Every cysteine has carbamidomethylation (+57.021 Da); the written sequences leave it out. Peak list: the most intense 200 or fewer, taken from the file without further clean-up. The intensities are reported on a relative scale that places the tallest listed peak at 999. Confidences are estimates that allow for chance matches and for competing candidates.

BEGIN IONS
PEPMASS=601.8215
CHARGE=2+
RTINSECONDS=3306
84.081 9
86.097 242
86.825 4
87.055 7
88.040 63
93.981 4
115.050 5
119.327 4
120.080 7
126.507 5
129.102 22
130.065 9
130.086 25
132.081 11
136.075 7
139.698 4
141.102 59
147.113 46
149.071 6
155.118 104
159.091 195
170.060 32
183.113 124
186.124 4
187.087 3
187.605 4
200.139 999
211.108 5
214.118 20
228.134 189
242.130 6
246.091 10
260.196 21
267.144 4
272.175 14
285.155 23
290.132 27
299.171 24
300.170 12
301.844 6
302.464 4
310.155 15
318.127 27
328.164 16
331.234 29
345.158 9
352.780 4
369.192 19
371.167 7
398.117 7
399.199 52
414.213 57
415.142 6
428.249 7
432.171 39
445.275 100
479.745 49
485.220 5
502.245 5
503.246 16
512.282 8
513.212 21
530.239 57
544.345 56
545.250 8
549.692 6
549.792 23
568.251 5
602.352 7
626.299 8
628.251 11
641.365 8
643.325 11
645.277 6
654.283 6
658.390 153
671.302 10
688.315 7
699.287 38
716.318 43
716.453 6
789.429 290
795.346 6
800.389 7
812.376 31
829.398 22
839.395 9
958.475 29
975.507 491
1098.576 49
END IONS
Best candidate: NIWMNVNAIK
Reliability: high
Other possibilities: none
Elemental formula: C54H87N15O14S
Mass error: +0.6 ppm
Matched intensity: 78%
Bond coverage: 8 of 9
Taxon: Sordaria macrospora
Precursor neutral mass: 1201.628 Da
Order not fixed by the main ion series: N1-I2
Assignments:
m/z 84.081: K-NH3 immonium
m/z 86.097: L/I immonium
m/z 87.055: a1
m/z 129.102: y1-H2O
m/z 130.086: y1-NH3
m/z 147.113: y1
m/z 159.091: W immonium
m/z 186.124: internal NV-CO
m/z 200.139: a2
m/z 211.108: b2-NH3
m/z 214.118: internal NV
m/z 228.134: b2
m/z 246.091: internal MN
m/z 260.196: y2
m/z 272.175: internal IW-CO
m/z 285.155: internal VNA
m/z 290.132: internal WM-CO
m/z 299.171: internal NAI
m/z 300.170: internal IW
m/z 318.127: internal WM
m/z 328.164: internal NVN
m/z 331.234: y3
m/z 345.158: internal MNV
m/z 399.199: internal NVNA
m/z 414.213: b3
m/z 428.249: y4-NH3
m/z 432.171: internal WMN
m/z 445.275: y4
m/z 479.745: y8-NH3 2+
m/z 544.345: y5
m/z 545.250: b4
m/z 641.365: y6-NH3
m/z 658.390: y6
m/z 789.429: y7
m/z 958.475: y8-NH3
m/z 975.507: y8

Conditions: The biological source of the sample is Sordaria macrospora. Sample details: strain: R19027 (wild type); genotype: wild type; genome: PRJNA391581; material: mycelium; time: 7 days; medium: BMM liquid medium; method: trypsin digestion, pH 8. Enzymatic digestion was performed using trypsin.